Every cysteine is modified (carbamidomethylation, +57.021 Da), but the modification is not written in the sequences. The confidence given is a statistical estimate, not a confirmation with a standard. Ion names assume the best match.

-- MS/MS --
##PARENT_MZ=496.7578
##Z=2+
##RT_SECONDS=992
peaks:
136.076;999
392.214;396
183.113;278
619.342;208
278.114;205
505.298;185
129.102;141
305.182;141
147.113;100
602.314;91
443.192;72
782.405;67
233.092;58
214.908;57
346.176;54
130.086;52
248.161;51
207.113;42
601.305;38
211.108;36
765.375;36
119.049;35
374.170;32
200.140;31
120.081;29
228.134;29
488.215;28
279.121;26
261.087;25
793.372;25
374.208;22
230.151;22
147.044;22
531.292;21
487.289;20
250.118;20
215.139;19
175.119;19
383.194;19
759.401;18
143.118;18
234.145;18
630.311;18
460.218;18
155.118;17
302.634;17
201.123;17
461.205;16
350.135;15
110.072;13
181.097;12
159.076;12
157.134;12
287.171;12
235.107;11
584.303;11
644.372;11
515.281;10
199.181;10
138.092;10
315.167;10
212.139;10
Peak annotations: 147.113 [y1], 248.161 [y2], 305.182 [y3], 392.214 [y4], 505.298 [y5], 619.342 [y6], 782.405 [y7], 211.108 [b2], 374.170 [b3], 488.215 [b4], 129.102 [y1-H2O], 130.086 [y1-NH3], 230.151 [y2-H2O], 287.171 [y3-H2O], 374.208 [y4-H2O], 487.289 [y5-H2O], 602.314 [y6-NH3], 765.375 [y7-NH3], 383.194 [y7-NH3(2+)], 183.113 [a2], 346.176 [a3], 460.218 [a4], 159.076 [int(GT)], 200.140 [int(NI-CO)], 201.123 [int(IS)], 228.134 [int(NI)], 250.118 [int(YN-CO)], 278.114 [int(YN)], 315.167 [int(NIS)], 136.076 [immonium Y]
Potential peptides: {"(pyro)-QVYNISGTK": "99%"}
Mods: cyclisation to pyroglutamate on the N-terminus | Elemental formula: C44H69N11O15 | Explained intensity: 82% | Cleavages seen: 7 of 8 | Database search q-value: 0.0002 | Protein: NAD-dependent epimerase/dehydratase domain-containing protein (LOC100821428, I1IIN2) | Protein's organism: Brachypodium distachyon | Observed mass: 991.501 Da | Stretches of unproven order: Q1-V2

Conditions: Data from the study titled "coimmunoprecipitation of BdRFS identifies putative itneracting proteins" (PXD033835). Material from Brachypodium distachyon was analysed. The sample: material: leaf; health: healthy; extract: co-immunoprecipitation eluate, in-gel trypsin digest. Protease: trypsin. Mass spectrometer Q Exactive HF, fragmentation HCD.